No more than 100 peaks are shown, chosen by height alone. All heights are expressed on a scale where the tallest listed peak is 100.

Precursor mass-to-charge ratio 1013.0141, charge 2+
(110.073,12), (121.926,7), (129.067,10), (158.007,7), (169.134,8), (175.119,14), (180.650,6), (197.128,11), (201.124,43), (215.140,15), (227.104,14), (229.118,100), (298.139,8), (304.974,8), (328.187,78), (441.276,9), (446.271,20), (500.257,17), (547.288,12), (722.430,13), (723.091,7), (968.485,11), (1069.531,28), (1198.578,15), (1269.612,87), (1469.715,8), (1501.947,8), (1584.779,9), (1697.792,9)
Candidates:
1. DLVIDSIAETMDLYGITR | 99%
PTMs: none; Elemental formula: C88H145N21O31S; Share of listed intensity explained: 78%; Bonds covered: 11 of 17; Residues the ladder does not order: D1-L2, S6-I7, M11-D12, L13-Y14, G15-T17
Interpreted peaks: 229.118 b2, 1269.612 y11, 328.187 b3, 201.124 a2, 1069.531 y9, 446.271 y4, 215.140 internal-IT, 1198.578 y10, 175.119 y1, 722.430 y6, 197.128 internal-IT-H2O, 968.485 y8, 441.276 b4, 1584.779 y14, 1469.715 y13

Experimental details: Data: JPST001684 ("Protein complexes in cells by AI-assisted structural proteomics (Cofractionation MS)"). Sample from Bacillus subtilis subsp. subtilis str. 168. Sample details: strain: 168. Digestion enzyme: trypsin. The data come from Q Exactive.